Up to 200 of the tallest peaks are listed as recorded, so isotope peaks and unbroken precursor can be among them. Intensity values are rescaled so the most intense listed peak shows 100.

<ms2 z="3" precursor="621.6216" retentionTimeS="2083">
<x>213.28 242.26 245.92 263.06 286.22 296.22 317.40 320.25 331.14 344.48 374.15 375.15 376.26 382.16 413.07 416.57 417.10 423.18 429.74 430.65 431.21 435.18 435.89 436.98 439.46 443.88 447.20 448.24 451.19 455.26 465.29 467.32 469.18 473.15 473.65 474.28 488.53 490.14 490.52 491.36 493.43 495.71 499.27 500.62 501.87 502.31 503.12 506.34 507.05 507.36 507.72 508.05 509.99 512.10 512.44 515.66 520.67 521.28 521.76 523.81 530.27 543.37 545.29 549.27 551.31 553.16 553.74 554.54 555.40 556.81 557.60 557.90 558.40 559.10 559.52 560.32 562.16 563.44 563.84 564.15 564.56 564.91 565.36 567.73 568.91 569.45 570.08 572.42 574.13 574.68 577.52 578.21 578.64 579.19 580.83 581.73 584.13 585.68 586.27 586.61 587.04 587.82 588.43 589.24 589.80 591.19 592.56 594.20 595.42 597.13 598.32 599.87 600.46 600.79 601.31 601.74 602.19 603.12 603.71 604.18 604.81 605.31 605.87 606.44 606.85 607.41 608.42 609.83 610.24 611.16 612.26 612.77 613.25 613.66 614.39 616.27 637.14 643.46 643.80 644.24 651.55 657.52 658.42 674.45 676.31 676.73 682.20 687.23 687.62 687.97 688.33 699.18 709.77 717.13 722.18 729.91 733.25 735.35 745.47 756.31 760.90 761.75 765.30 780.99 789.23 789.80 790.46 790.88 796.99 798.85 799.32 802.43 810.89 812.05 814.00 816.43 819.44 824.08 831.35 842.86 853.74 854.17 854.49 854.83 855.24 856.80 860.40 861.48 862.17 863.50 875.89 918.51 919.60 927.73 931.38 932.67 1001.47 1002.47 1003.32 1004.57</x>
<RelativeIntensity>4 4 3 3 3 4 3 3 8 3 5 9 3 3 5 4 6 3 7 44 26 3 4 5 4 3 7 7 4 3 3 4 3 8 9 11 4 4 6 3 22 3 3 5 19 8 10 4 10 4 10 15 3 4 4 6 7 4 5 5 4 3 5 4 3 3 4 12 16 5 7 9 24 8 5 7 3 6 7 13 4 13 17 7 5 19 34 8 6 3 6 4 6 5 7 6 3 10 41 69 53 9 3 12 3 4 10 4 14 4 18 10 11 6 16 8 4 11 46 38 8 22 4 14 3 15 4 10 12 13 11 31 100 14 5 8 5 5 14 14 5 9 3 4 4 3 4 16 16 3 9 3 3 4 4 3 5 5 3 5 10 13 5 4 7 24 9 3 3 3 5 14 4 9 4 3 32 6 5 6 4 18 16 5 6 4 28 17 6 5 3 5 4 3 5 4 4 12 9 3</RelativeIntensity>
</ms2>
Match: GVEGFSGGGIGSPM[Oxidation]HQSSR
ID confidence: high
Chemical formula: C76H119N25O28S | Theoretical neutral mass: 1861.8377 Da | Intensity explained: 14% | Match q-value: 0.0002
Peak identities: y11^2 (586.61), y17^3 (570.08), b10^2 (431.21), y10^2 (558.40), y9^2 (501.87), y17^2 (854.17), y14^2 (687.62), y13^2 (643.80), y9 (1002.47), y15^2 (760.90), y9 iso1 (1003.32), b11 (918.51), b3 (286.22)

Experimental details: The biological material was derived from Arabidopsis thaliana. Seedlings grown 12 days on Cu-sufficient or Cu-deficient plates; TST-AGO1 complexes purified on Strep-Tactin XT; short SDS-PAGE, in-gel trypsin digestion, C18 desalting; nanoLC C18 60 min gradient, Orbitrap Fusion positive DDA Top50 with CID ion-trap MS/MS. Experimental condition: strain: Col-0; material: seedlings; time: 12 days growth; extract: Strep-Tactin affinity purification of TST-AGO1 complexes. The digestion used trypsin. How were the spectra acquired? On Orbitrap Fusion, using CID. MS2 resolution: low (0.5 m/z tolerance).